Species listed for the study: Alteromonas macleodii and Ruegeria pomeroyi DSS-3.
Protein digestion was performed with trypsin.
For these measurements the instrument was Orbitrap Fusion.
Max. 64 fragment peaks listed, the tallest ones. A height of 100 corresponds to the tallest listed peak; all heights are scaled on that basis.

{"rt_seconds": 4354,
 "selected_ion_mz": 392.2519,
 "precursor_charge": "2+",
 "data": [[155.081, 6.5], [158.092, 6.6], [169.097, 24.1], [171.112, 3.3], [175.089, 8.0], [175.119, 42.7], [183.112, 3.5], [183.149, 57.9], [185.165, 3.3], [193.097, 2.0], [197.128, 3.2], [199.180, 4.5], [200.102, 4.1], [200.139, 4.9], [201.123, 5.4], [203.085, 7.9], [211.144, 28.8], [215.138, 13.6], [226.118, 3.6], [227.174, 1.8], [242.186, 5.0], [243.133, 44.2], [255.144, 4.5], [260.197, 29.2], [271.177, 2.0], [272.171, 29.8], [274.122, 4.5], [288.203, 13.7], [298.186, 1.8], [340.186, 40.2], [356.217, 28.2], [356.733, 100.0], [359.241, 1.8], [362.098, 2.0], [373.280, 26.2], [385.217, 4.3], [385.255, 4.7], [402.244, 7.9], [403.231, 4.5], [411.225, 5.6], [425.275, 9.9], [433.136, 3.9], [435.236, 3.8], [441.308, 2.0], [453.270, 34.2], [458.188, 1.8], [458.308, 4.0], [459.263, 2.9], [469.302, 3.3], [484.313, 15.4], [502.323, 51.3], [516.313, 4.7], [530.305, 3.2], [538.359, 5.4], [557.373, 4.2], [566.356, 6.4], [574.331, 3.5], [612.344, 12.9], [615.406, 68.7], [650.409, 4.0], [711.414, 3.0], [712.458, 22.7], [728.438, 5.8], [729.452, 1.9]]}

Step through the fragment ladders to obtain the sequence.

The precursor sits at m/z 392.2519 with charge 2+, so the neutral mass is 782.489 Da.

y-ion ladder, read starting at the C-terminus, from H2O plus a proton (19.018):
y2 260.197: +241.179 = perhaps K + L/I (order unknown)
y3 373.280: +113.083 = L/I
y4 502.323: +129.043 = E
y5 615.406: +113.083 = L/I
y6 712.458: +97.052 = P
Difference between MH+ and the last y ion: 71.04 = A

Reading the b ions from the N-terminus, with a proton (1.007) as the start:
b2 169.097: +168.090 = perhaps A + P (order unknown)
b4 411.225: +242.128 = perhaps E + L/I, or K + N (order unknown)
The whole peptide (MH+ - H2O) lies 354.26 above the last b ion, matching residues left unassigned

Result: APLEL[241.179 Da], incomplete where a mass is shown. Mass does not tell L from I, so L stands for either.

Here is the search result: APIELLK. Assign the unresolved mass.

The gap of 241.179 is LK, calculated 241.179.
Whole peptide: calculated 782.490 Da, measured 782.489.

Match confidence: near certain, 99%
Fragment matches:
169.097 b(2)
242.186 y(2)-H2O
260.197 y(2)
340.186 internal-PIE
356.217 internal-IEL
356.733 y(6)²⁺
373.280 y(3)
411.225 b(4)
453.270 internal-PIEL
469.302 internal-IELL
484.313 y(4)-H2O
502.323 y(4)
566.356 internal-PIELL
615.406 y(5)
712.458 y(6)